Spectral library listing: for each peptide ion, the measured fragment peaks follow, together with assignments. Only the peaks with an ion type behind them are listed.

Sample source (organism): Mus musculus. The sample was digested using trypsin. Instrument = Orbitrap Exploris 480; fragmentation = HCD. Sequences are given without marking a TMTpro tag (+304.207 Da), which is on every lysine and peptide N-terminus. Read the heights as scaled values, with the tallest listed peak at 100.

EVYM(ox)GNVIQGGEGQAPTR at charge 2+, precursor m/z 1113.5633
1932.959/5 b_16-H2O
1728.870/18 y_17-CH4SO
1629.803/27 y_16-CH4SO
1466.738/25 y_15-CH4SO
1383.700/28 y_14
1366.675/5 y_14-NH3
1326.679/7 y_13
1309.652/5 y_13-NH3
1290.703/4 b_9-CH4SO
1226.644/4 b_8
1212.636/10 y_12
1162.646/9 b_8-CH4SO
1081.565/100 precursor-CH4SO²⁺
1049.562/12 b_7-CH4SO
1014.491/6 b_6
1000.484/20 y_10
983.456/5 y_10-NH3
950.494/13 b_6-CH4SO
872.425/26 y_9
843.428/4 b_4
815.404/7 y_8
779.429/8 b_4-CH4SO
758.383/3 y_7
696.391/29 b_3
668.396/31 a_3
629.338/35 y_6
572.318/3 y_5
533.327/39 b_2
505.332/20 a_2
444.257/8 y_4
434.258/62 b_1
427.231/5 y_4-NH3
406.262/13 a_1
373.220/15 y_3
356.193/13 y_3-NH3
305.214/7 tag ion
259.141/5 y_2-NH3
175.119/10 y_1
Match confidence: 99%

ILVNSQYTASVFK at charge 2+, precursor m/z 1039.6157
1660.929/3 y_12
1547.842/4 y_11
1462.828/5 b_11-H2O
1448.774/6 y_10
1381.767/8 b_10
1363.759/6 b_10-H2O
1334.730/6 y_9
1294.735/7 b_9
1276.725/4 b_9-H2O
1247.699/4 y_8
1223.697/12 b_8
1205.690/3 b_8-H2O
1122.650/15 b_7
1119.640/14 y_7
1094.655/6 a_7
1031.101/3 precursor-NH3²⁺
959.587/23 b_6
956.576/19 y_6
941.577/8 b_6-H2O
938.566/2 y_6-H2O
931.592/5 a_6
855.528/18 y_5
831.528/14 b_5
813.517/4 b_5-H2O
803.533/3 a_5
784.491/29 y_4
744.496/25 b_4
716.500/4 a_4
697.459/17 y_3
630.453/50 b_3
602.457/9 a_3
598.390/53 y_2
531.384/84 b_2
503.389/6 a_2
493.205/3 int. NSQY
451.320/49 y_1
418.299/100 b_1
390.304/43 a_1
330.141/5 int. NSQ
305.214/38 tag ion
216.098/3 int. SQ
136.076/5 imm. Y
Match confidence: 99%

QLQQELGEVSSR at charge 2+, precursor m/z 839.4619
1245.646/72 y_11
1230.669/27 b_8
1132.562/42 y_10
1115.537/20 y_10-NH3
1114.552/12 y_10-H2O
1101.625/11 b_7
1044.605/16 b_6
1004.502/35 y_9
987.478/12 y_9-NH3
931.520/50 b_5
876.444/31 y_8
830.950/24 precursor-NH3²⁺
830.455/19 precursor-H2O²⁺
802.477/31 b_4
747.402/74 y_7
674.418/45 b_3
646.424/9 a_3
634.318/35 y_6
546.358/39 b_2
518.364/14 a_2
448.252/70 y_4
433.274/100 b_1
431.226/9 y_4-NH3
405.278/23 a_1
370.209/9 int. LQQ
349.184/21 y_3
332.157/18 y_3-NH3
305.214/28 tag ion
300.156/9 int. ELG
262.152/10 y_2
258.109/12 int. QE
245.125/19 y_2-NH3
240.098/10 int. QE-H2O
187.072/10 int. GE
175.119/96 y_1
158.093/21 y_1-NH3
112.087/16 imm. R-NH3
101.072/12 imm. Q
Match confidence: 99%

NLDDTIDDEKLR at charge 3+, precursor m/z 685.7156
1523.792/19 y_10
1408.760/15 y_9
1293.739/18 y_8
1206.586/15 b_8
1091.562/21 b_7
1079.606/19 y_6
964.580/24 y_5
863.448/30 b_5
849.551/24 y_4
845.435/13 b_5-H2O
762.398/62 b_4
704.886/23 y_9²⁺
647.372/76 b_3
532.344/15 b_2
482.792/56 y_5²⁺
425.279/52 y_4²⁺
419.258/74 b_1
391.263/11 a_1
305.215/23 tag ion
175.119/100 y_1
Match confidence: 99%